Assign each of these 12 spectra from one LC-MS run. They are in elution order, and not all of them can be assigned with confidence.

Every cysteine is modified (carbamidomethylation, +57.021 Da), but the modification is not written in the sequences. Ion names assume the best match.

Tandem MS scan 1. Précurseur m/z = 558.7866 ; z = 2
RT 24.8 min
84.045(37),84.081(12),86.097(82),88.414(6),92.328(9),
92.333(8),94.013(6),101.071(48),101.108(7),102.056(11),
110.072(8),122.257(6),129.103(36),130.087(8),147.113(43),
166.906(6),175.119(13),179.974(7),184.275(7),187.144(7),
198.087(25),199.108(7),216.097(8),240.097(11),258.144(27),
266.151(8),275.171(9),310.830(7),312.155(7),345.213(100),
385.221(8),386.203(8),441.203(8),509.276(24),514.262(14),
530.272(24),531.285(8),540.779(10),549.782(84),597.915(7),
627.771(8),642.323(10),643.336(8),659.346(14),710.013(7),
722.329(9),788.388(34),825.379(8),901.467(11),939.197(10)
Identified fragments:
y1 +K 147.113
y2 +Q 275.171
y4 +QQ 531.285
y5 +Q 659.346
y6 +E 788.388
y7 +L 901.467
b2 +QS 216.097
y1-18 129.103
y1-17 130.087
y2-17 258.144
y3-18 385.221
y3-17 386.203
y4-17 514.262
y5-17 642.323
b2-18 198.087
b3-17 312.155
b7-17 825.379
a1 101.071
precursor-18(2+) 549.782
imm(E-18) 84.045
imm(K-17) 84.081
imm(L/I) 86.097
imm(K) 101.108
imm(E) 102.056
Putative IDs:
1) QSLEQQQQK (99%)
Mass error: +1.4 ppm
Neutral mass: 1115.559 Da

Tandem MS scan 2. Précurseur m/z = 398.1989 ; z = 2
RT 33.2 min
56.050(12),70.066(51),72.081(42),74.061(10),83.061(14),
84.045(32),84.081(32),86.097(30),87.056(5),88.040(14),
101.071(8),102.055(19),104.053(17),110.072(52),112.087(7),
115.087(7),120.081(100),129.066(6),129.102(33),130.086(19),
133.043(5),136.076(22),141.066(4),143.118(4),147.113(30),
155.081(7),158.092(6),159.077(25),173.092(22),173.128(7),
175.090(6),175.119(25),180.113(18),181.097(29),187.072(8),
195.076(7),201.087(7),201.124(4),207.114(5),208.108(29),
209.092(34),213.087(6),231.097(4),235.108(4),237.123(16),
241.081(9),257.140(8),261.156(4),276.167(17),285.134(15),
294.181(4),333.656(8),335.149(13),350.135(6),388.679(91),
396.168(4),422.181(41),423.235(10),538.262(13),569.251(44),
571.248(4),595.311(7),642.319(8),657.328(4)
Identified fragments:
y1 +K 147.113
y5 595.311
b2 +AE 201.087
y1-18 129.102
y1-17 130.086
a2 173.092
imm(V) 72.081
imm(E-18) 84.045
imm(K-17) 84.081
imm(D) 88.040
imm(E) 102.055
imm(Y) 136.076
Putative IDs:
1) AEYDAVK (60%)
Neutral mass: 794.383 Da

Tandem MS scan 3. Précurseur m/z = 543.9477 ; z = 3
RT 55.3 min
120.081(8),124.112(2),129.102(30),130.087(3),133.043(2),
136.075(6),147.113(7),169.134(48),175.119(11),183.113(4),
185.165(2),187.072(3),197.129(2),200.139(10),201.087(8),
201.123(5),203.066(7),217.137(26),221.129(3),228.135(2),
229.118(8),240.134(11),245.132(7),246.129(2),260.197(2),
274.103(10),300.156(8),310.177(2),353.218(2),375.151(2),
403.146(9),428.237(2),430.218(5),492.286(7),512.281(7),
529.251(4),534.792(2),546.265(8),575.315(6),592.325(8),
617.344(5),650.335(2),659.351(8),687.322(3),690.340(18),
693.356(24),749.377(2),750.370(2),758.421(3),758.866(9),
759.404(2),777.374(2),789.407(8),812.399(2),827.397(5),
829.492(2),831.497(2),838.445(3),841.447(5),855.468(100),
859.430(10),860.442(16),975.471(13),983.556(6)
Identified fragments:
y1 +R 175.119
y4 +NQE 546.265
y5 +L 659.351
y6 +V 758.421
y7 +P 855.468
y7(2+) 428.237
y8 +K 983.556
y8(2+) 492.286
y10(2+) +AE 592.325
y12(2+) +SD 693.356
b2 +LM 245.132
y7-17 838.445
y13-17(2+) 750.370
a2 217.137
int. PV-28 169.134
int. DA 187.072
int. PV 197.129
int. LN-28 200.139
int. AE 201.087
int. SD 203.066
int. LN 228.135
int. SDA 274.103
int. SDAE 403.146
Putative IDs:
1) LMSDAEKPVLNQER (99%)
Mass error: +1.3 ppm
Neutral mass: 1628.821 Da

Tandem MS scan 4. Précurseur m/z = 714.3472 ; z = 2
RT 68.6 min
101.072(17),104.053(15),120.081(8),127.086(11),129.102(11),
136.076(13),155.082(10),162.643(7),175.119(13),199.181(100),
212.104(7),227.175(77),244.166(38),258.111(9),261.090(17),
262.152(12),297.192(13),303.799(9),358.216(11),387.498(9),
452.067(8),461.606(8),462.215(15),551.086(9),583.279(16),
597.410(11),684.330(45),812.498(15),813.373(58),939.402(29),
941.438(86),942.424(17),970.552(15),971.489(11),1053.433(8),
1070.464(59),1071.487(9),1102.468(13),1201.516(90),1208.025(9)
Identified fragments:
y1 +R 175.119
y2 +S 262.152
y5 +SAY 583.279
y6 +T 684.330
y7 +E 813.373
y8 +Q 941.438
y10 +ME 1201.516
b2 +LL 227.175
b3 +M 358.216
y8-18(2+) 462.215
a2 199.181
int. EQ 258.111
int. ME 261.090
imm(Q) 101.072
imm(M) 104.053
imm(Y) 136.076
Putative IDs:
1) LLMEQETSAYSR (99%)
Mass error: +2.5 ppm
Neutral mass: 1426.680 Da

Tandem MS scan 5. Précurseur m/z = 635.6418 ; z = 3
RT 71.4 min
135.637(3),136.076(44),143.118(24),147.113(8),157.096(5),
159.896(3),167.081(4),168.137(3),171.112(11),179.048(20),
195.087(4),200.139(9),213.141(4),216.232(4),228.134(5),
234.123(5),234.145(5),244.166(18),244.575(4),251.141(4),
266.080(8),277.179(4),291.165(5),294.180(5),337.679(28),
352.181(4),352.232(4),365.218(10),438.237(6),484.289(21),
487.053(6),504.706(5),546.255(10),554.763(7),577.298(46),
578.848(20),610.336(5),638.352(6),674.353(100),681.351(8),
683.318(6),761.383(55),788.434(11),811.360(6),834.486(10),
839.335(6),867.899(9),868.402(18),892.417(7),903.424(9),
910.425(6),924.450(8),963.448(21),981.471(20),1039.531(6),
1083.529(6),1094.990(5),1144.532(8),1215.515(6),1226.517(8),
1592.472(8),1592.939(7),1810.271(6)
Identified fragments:
y1 +K 147.113
y2 +F 294.180
y3 +A 365.218
y5 +PD 577.298
y6 +P 674.353
y6(2+) 337.679
y7 +S 761.383
y8 +Y 924.450
y16(2+) 867.899
y17(2+) +A 903.424
b2 +VA 171.112
b9 910.425
b10 +A 981.471
b11 +Y 1144.532
b9-18 892.417
b10-18 963.448
a2 143.118
int. HG 195.087
imm(Y) 136.076
y16(2+) isotope 868.402
Putative IDs:
1) VAELEHGSSAYSPPDAFK (98%)
Mass error: +4.4 ppm
Neutral mass: 1903.904 Da

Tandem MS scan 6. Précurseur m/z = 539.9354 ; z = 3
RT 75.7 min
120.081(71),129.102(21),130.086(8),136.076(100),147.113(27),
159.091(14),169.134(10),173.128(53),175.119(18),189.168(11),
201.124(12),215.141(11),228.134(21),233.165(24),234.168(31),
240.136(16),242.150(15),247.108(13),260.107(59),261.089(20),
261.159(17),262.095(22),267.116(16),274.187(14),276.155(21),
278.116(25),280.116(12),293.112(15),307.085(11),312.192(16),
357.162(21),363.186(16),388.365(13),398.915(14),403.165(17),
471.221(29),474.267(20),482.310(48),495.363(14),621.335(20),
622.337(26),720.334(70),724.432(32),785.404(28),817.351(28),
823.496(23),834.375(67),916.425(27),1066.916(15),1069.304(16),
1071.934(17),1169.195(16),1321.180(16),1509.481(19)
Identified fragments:
y1 +K 147.113
y2 +E 276.155
y3 +S 363.186
y7 720.334
y8 +N 834.375
b2 +LN 228.134
b4 +EN 471.221
y1-18 129.102
y1-17 130.086
y8-17 817.351
y9-17 916.425
int. WSE 403.165
imm(W) 159.091
Putative IDs:
1) LNENLTVNGGGWSEK (99%)
Mass error: +3.0 ppm
Neutral mass: 1616.784 Da

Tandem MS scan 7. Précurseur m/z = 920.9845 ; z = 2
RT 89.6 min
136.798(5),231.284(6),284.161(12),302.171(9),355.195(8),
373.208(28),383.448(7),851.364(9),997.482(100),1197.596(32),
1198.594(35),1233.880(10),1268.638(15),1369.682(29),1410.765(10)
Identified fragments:
y9 997.482
y11 +SI 1197.596
y12 +A 1268.638
y13 +T 1369.682
b3 +TSL 302.171
b4 +A 373.208
b3-18 284.161
b4-18 355.195
y11 isotope 1198.594
Putative IDs:
1) TSLAVTASIPSSYTSVEK (90%)
Mass error: +4.3 ppm
Neutral mass: 1839.954 Da

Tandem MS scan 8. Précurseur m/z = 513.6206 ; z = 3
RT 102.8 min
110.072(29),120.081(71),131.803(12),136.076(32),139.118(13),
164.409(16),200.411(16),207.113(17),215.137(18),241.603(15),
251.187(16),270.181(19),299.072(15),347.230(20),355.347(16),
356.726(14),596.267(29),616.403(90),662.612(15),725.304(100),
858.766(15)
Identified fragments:
y3 +LSK 347.230
y6 +GLV 616.403
b5 596.267
b6 +E 725.304
y4-17(2+) 215.137
int. VGL 270.181
imm(H) 110.072
Putative IDs:
1) HEDTLEVVGLVLSK (90%)
Mass error: +3.1 ppm
Neutral mass: 1537.840 Da

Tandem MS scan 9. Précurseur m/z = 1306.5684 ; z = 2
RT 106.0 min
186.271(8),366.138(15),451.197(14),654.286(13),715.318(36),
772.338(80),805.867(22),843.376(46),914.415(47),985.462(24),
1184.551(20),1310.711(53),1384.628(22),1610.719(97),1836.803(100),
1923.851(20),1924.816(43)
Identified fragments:
y6 715.318
y7 +G 772.338
y8 +A 843.376
y9 +A 914.415
y10 +A 985.462
y12 +AQ 1184.551
y14 +AE 1384.628
y16 +PE 1610.719
y16(2+) 805.867
y18 +PE 1836.803
y19 +S 1923.851
Putative IDs:
1) FSFCFSPEPEAEAQAAAGPGPCER (90%)
Mass error: +4.4 ppm
Neutral mass: 2611.122 Da

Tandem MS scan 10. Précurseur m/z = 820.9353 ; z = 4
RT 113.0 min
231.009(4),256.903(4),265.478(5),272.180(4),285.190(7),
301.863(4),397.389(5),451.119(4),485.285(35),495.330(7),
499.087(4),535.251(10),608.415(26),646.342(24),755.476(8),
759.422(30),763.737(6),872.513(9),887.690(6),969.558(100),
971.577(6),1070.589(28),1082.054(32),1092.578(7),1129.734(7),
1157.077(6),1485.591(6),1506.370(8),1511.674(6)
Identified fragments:
y5 646.342
y6 +I 759.422
y7 +L 872.513
y8 +P 969.558
y8(2+) 485.285
b3 +KGV 285.190
b5 +PI 495.330
b6 +I 608.415
b7 +F 755.476
b10 +ADE 1070.589
b21-18(2+) 1082.054
Putative IDs:
1) KGVPIIFADELDDSKPPPSSSMPLILQEEK (90%)
Mass error: +5.3 ppm
Neutral mass: 3279.712 Da

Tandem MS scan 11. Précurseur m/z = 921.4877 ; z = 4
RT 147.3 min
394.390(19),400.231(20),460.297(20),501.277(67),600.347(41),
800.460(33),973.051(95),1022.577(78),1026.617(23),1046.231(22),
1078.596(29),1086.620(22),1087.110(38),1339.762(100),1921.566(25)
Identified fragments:
y4 400.231
y5 +T 501.277
y6 +V 600.347
y8 +TV 800.460
y10 +II 1026.617
y13 +PTD 1339.762
y19(2+) 973.051
y20(2+) +V 1022.577
y21(2+) +Q 1086.620
Putative IDs:
1) GSEEQGNLYIGYTVQVGNAILHPTDIITVVTGAPR (90%)
Mass error: +5.8 ppm
Neutral mass: 3681.922 Da

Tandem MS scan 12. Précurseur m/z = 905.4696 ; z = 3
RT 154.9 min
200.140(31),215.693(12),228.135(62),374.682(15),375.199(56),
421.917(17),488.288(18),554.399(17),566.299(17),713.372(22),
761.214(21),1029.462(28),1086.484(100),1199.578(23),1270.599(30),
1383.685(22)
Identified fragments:
y4 566.299
y5 +F 713.372
y8 +SND 1029.462
y9 +G 1086.484
y10 +L 1199.578
y11 +A 1270.599
y12 +I 1383.685
b2 +NI 228.135
b3 +F 375.199
b4 +I 488.288
a2 200.140
Putative IDs:
1) NIFIFGDPQLSVIALGSNDFDIYR (90%)
Mass error: +4.3 ppm
Neutral mass: 2713.387 Da

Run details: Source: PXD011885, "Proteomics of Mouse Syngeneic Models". The sample was taken from Mus musculus. Conditions of this sample: strain: LLCsr; tumor type: lung cancer; extract: membrane-enriched fraction. Digest: trypsin. Spectra were acquired by HCD fragmentation; the instrument was Q Exactive.